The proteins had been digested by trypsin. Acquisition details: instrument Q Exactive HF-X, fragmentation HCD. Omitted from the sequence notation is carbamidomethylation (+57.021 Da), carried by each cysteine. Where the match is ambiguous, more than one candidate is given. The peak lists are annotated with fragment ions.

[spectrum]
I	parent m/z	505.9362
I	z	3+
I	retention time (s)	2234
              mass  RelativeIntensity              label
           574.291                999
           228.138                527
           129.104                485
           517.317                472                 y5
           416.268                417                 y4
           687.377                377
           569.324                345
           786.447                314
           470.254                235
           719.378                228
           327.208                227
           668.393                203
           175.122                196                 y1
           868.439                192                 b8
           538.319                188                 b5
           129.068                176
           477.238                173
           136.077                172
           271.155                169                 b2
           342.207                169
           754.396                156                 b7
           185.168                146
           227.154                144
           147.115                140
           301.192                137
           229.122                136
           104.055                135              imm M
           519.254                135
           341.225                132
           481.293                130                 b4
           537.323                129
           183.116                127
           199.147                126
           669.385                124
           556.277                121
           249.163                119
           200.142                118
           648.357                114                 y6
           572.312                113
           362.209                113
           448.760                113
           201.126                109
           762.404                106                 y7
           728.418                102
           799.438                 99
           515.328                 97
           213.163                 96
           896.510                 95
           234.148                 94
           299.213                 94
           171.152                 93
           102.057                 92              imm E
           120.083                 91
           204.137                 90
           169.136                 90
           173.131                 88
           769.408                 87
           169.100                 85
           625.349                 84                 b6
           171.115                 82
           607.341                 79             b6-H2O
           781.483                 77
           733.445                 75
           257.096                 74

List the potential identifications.
RNPIGSENMTGLAR 99%

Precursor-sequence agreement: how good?
+16.1 ppm, based on a calculated m/z of 505.9281.

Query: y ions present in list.
y1, y4, y5, y6 and y7.

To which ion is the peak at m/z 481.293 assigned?
m/z 481.293: b4, the first 4 residues (RNPI), charge 1+.

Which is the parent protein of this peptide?
Adenylosuccinate lyase (CNY62_09015, A0A1D2LXH2, Brochothrix thermosphacta), residues 269 to 282 (not unique: other genes encoding it, 1).